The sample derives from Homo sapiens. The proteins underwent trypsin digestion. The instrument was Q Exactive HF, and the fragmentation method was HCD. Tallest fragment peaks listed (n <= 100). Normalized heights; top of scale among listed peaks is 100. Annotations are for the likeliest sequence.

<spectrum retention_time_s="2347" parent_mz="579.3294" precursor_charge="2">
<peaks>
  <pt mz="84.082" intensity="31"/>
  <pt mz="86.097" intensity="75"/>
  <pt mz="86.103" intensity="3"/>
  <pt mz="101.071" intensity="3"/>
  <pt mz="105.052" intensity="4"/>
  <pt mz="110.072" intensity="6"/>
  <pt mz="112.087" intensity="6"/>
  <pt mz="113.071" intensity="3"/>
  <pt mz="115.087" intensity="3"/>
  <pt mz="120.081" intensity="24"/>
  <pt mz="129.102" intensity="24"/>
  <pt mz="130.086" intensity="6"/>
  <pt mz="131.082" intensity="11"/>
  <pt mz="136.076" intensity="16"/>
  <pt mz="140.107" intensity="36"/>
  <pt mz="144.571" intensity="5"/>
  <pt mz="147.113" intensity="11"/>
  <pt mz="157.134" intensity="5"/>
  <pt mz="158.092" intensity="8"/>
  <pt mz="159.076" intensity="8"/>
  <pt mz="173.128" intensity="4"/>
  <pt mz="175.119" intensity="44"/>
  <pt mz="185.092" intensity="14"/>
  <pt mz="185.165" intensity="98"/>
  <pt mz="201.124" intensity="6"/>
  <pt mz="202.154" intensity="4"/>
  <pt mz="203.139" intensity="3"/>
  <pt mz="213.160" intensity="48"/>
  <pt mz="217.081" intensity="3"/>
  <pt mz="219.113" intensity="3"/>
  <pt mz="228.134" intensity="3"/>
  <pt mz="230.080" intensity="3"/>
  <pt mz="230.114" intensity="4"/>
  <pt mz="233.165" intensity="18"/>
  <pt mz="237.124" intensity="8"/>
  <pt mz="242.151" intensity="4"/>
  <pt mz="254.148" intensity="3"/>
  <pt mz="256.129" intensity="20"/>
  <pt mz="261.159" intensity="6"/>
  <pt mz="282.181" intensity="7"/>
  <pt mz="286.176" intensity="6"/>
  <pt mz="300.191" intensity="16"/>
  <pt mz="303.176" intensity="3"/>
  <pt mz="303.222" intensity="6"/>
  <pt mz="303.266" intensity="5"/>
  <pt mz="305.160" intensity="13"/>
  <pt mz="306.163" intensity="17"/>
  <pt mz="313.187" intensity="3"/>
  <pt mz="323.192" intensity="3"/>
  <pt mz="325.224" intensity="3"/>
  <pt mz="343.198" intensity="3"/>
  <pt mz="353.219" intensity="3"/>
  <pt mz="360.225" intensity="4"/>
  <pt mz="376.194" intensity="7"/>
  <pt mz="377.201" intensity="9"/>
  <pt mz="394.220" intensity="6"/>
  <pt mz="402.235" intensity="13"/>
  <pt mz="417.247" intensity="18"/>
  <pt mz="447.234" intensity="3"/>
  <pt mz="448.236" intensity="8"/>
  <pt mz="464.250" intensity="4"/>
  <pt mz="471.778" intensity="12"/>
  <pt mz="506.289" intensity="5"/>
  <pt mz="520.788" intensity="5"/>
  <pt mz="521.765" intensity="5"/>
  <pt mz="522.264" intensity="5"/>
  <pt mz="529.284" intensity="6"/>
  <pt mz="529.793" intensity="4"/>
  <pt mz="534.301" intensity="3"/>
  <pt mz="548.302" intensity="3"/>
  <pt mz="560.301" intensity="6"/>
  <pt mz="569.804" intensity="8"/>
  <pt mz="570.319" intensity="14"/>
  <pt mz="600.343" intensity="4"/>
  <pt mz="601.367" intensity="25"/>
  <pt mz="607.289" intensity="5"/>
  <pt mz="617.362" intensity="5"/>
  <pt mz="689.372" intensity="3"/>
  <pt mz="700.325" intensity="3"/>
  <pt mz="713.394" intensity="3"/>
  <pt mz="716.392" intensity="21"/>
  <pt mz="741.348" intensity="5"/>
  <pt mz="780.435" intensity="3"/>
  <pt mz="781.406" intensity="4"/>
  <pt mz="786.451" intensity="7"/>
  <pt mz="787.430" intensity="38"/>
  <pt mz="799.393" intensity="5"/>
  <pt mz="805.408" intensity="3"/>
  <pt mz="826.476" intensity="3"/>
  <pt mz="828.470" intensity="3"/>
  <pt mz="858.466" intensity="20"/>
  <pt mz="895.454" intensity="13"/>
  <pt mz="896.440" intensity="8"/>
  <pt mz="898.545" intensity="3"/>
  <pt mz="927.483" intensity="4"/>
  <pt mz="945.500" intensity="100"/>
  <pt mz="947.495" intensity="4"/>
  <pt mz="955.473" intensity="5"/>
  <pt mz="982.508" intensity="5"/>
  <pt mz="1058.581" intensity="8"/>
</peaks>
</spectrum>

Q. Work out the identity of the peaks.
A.
84.082  Imm-K-NH3
86.097  Imm-L/I
129.102  y1-H2O+
130.086  y1-NH3+
131.082  internal-SA-CO
147.113  y1+
159.076  internal-SA
173.128  internal-LS-CO
185.165  a2+
201.124  internal-LS
213.160  b2+
230.114  internal-SAA
242.151  internal-K[Propionyl]G
282.181  b3-H2O+
300.191  b3+
343.198  y3-NH3+
353.219  b4-H2O+
360.225  y3+
394.220  y7++
417.247  y4+
448.236  b9-NH3++
464.250  y9-H2O++
520.788  y10-H2O++
529.793  y10++
570.319  precursor-H2O++
601.367  y5+
716.392  y6+
780.435  b8-H2O+
781.406  b8-NH3+
787.430  y7+
858.466  y8+
895.454  b9-NH3+
927.483  y9-H2O+
945.500  y9+
1058.581  y10+

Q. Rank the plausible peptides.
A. VLSAADK[Propionyl]GNVK, 0.90

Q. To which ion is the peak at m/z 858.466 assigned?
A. m/z 858.466: y8+, the last 8 residues (AADKGNVK), charge 1+.

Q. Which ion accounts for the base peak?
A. m/z 945.500: y9+, the last 9 residues (SAADKGNVK), charge 1+.

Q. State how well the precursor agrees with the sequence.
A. That is an error of -0.8 ppm, since the calculated m/z is 579.3299.

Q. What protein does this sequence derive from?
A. Hemoglobin subunit alpha (HBA, P01966, Bos taurus), residues 2 to 12.